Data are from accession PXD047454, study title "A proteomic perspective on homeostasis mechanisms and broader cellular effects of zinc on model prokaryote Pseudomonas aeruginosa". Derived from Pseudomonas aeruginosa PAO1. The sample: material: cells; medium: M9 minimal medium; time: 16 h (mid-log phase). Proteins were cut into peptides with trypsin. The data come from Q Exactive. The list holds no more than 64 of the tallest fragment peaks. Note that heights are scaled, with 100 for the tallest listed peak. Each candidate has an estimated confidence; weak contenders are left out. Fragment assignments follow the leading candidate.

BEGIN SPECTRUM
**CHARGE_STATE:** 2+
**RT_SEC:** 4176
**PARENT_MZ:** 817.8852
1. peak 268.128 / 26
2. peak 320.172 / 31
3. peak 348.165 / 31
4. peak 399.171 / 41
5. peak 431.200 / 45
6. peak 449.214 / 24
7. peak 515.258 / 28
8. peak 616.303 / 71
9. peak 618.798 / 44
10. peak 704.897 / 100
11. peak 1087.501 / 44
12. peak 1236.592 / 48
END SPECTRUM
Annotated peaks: {"y11": 1236.59, "y11++": 618.80, "b3 +(pyro)-QGV": 268.13, "b4 +M": 399.17}
Best hit: (pyro)-QGVMPAQQEHLGNDK
Confidence: toss-up
Precursor neutral mass: 1633.756 Da